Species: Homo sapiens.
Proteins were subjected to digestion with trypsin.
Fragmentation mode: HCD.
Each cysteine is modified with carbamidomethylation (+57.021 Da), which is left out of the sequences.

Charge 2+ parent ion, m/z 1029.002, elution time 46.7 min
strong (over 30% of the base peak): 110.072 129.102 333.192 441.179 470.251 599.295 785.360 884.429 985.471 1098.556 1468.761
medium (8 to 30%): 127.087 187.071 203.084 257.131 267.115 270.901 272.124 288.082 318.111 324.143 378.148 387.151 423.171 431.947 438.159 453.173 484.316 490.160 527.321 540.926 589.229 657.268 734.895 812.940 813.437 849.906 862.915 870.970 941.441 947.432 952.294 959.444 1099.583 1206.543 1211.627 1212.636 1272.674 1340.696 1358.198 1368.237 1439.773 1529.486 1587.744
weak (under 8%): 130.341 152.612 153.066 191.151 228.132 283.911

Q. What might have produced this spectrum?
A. AMDDGVKELLTVGQ(deam)EHWK
Est. probability: 0.99
Competing matches: none in contention

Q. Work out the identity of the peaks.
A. y6+ at 785.36, y8+ at 985.47, y9+ at 1098.56, imm(H) at 110.07, y3+ at 470.25, y7+ at 884.43, y2+ at 333.19, y4+ at 599.30, y12+ at 1468.76, y1-H2O+ at 129.10, b9+ at 959.44, b16++ at 862.92, y10+ M+1 at 1212.64, y10+ at 1211.63, int. HW at 324.14, y12++ at 734.90, y14++ M+1 at 813.44, y11+ at 1340.70, b15+ at 1587.74, b3+ at 318.11, y14++ at 812.94, b9-H2O+ at 941.44, b6+ at 589.23, b5+ at 490.16, b17-NH3++ at 947.43, int. GQ(deam)EH at 453.17, b2+ at 203.08, int. DDG at 288.08, int. DGV at 272.12, int. DDGV at 387.15, int. KELL at 484.32, int. GQ(deam) at 187.07

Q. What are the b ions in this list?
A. b2, b3, b5, b6, b9, b15 and b16.

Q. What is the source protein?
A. Sorting nexin-9 (SNX9, Q9Y5X1), residues 408 to 425.

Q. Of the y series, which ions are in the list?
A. y2, y3, y4, y6, y7, y8, y9, y10, y11, y12 and y14.

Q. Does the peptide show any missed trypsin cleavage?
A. The enzyme failed to cut after K7, giving a count of 1.